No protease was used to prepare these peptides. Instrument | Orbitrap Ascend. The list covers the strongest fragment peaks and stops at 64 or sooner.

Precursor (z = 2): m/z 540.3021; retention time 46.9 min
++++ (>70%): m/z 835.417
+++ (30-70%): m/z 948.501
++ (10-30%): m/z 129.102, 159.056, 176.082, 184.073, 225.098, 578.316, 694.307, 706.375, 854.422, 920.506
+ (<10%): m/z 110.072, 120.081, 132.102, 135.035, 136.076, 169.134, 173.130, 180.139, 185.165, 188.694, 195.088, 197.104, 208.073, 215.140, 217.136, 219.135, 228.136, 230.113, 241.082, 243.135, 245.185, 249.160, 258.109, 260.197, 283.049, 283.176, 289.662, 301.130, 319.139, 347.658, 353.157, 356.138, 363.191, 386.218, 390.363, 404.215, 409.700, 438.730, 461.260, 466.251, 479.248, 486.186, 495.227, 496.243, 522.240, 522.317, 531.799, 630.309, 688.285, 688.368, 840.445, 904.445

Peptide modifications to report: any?
No reportable modification.

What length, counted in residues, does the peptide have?
9 residues in total.

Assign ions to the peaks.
[(132.102, "y1 +L"), (245.185, "y2 +L"), (479.248, "b4"), (578.316, "b5 +V"), (289.662, "b5^2+"), (706.375, "b6 +Q"), (835.417, "b7 +E"), (948.501, "b8 +L"), (688.368, "b6-H2O"), (409.700, "b7-NH3^2+"), (920.506, "a8"), (215.140, "int(EL-CO)"), (228.136, "int(VQ)"), (230.113, "int(QE-CO)"), (243.135, "int(EL)"), (258.109, "int(QE)"), (110.072, "immonium H")]

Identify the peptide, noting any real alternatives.
NRAHVQELL, probability 0.95

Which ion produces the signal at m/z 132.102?
The ion observed at m/z 132.102 is y1. It represents the last residue (L), charge 1+.